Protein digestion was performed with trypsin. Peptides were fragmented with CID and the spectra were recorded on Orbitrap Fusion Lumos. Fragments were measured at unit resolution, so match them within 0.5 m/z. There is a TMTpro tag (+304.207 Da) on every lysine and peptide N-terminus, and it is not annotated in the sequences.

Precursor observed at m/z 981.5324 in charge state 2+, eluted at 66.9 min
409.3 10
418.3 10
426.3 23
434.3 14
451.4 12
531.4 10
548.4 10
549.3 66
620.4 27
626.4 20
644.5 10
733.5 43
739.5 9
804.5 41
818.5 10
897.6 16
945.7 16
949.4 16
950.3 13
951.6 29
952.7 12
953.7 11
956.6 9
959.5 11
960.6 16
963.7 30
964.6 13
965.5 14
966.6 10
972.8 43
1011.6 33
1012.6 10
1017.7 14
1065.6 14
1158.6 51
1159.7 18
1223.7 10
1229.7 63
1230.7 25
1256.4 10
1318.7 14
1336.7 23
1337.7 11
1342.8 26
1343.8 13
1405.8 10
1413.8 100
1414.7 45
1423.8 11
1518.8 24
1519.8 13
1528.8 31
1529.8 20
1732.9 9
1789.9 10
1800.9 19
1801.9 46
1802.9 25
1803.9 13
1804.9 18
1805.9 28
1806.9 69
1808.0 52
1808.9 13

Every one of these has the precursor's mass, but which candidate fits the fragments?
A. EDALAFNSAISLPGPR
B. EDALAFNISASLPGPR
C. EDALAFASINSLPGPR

A, sequence EDALAFNSAISLPGPR. How many b and y ions does each candidate match? 20 for A, 18 for B and 16 for C.

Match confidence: near certain
Assignments:
426.3  y4
626.4  y6
739.5  y7
897.6  y9
1011.6  y10
1158.6  y11
1229.7  y12
1342.8  y13
1413.8  y14
1528.8  y15
434.3  b1
549.3  b2
620.4  b3
733.5  b4
804.5  b5
951.6  b6
1065.6  b7
1223.7  b9
1336.7  b10
1423.8  b11
409.3  y4-NH3
531.4  b2-H2O
1318.7  b10-H2O
1405.8  b11-H2O
1518.8  b12-H2O
972.8  precursor-H2O 2+
952.7  b6 M+1
1012.6  y10 M+1
1159.7  y11 M+1
1230.7  y12 M+1
1337.7  b10 M+1
1343.8  y13 M+1
1414.7  y14 M+1
1529.8  y15 M+1